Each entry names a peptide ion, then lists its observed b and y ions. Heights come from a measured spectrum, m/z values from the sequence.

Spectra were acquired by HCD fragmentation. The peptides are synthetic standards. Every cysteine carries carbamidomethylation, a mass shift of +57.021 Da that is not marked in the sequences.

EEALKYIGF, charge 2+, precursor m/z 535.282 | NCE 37
	166.086 | 100 "y1"
	223.108 | 58 "y2"
	259.092 | 20 "b2"
	330.130 | 12 "b3"
	336.192 | 4 "y3"
	443.214 | 4 "b4"
	499.255 | 3 "y4"
	627.350 | 28 "y5"
	734.372 | 8 "b6"
	740.434 | 6 "y6"
	811.471 | 5 "y7"
	847.456 | 1 "b7"

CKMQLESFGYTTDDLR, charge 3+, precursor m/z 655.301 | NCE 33
	175.119 | 21 "y1"
	274.620 | 2 "b4++"
	288.203 | 100 "y2"
	289.133 | 11 "b2"
	331.162 | 3 "b5++"
	360.680 | 3 "y6++"
	395.683 | 5 "b6++"
	403.230 | 24 "y3"
	420.173 | 9 "b3"
	439.199 | 6 "b7++"
	442.211 | 2 "y7++"
	518.257 | 26 "y4"
	541.244 | 3 "b9++"
	548.232 | 13 "b4"
	619.305 | 63 "y5"
	661.316 | 11 "b5"
	720.352 | 94 "y6"
	790.359 | 8 "b6"
	877.391 | 13 "b7"
	883.416 | 34 "y7"
	940.437 | 76 "y8"
	1081.480 | 11 "b9"
	1087.505 | 12 "y9"
	1174.537 | 14 "y10"

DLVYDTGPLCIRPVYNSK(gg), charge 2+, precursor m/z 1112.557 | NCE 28
	229.118 | 97 "b2"
	261.156 | 43 "y1"
	328.187 | 100 "b3"
	348.188 | 57 "y2"
	462.231 | 30 "y3"
	491.250 | 14 "b4"
	606.277 | 11 "b5"
	625.294 | 38 "y4"
	730.888 | 14 "y11++"
	759.398 | 20 "y12++"
	764.346 | 18 "b7"
	809.922 | 35 "y13++"
	821.415 | 51 "y6"
	867.436 | 27 "y14++"
	948.967 | 83 "y15++"
	974.483 | 10 "b9"
	977.516 | 69 "y7"
	998.501 | 39 "y16++"
	1055.043 | 8 "y17++"
	1090.600 | 38 "y8"
	1134.514 | 6 "b10"
	1247.598 | 9 "b11"
	1250.631 | 54 "y9"
	1363.715 | 6 "y10"
	1403.699 | 37 "b12"
	1460.768 | 96 "y11"
	1500.752 | 9 "b13"
	1517.789 | 99 "y12"
	1599.820 | 17 "b14"
	1618.837 | 49 "y13"
	1733.864 | 45 "y14"
	1762.883 | 12 "b15"
	1876.926 | 12 "b16"
	1896.927 | 25 "y15"
	1963.958 | 7 "b17"